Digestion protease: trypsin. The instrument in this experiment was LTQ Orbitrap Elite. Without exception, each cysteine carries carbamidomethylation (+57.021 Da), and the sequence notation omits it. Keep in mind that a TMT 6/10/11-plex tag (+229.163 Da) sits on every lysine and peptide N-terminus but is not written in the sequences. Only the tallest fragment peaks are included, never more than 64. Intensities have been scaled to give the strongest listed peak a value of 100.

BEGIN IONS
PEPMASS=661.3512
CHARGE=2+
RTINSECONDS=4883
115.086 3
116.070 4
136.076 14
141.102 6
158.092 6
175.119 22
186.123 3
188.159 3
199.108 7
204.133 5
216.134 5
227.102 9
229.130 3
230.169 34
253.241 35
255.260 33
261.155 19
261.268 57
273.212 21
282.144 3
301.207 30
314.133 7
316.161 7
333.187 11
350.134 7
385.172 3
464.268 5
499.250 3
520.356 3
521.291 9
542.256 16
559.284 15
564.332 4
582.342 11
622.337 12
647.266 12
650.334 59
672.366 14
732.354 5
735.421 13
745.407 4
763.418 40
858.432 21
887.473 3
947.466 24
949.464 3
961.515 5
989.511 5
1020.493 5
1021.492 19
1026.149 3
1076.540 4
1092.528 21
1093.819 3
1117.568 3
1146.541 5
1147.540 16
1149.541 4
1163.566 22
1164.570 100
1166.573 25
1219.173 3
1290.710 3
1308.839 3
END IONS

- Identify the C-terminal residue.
  Arginine, symbol R.

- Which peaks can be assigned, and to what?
  650.334 b4 | 763.418 b5 | 230.169 tag ion | 301.207 b1 | 175.119 y1 | 273.212 a1 | 858.432 y8 | 1021.492 y9 | 542.256 y5-17 | 559.284 y5 | 672.366 y6 | 136.076 immonium Y | 735.421 a5 | 622.337 a4 | 333.187 y3 | 521.291 b3 | 350.134 internal-YGE | 316.161 y3-17 | 314.133 internal-PES | 158.092 y1-17 | 961.515 a7 | 989.511 b7 | 464.268 b2 | 745.407 b5-18 | 1076.540 b8 | 385.172 internal-PESA | 229.130 y2-17

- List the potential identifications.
  1) AYGELPESAR, probability 99%

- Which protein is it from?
  Eukaryotic translation initiation factor 4C (MGAL_10B047813, A0A8B6ERN5), residues 105 to 114.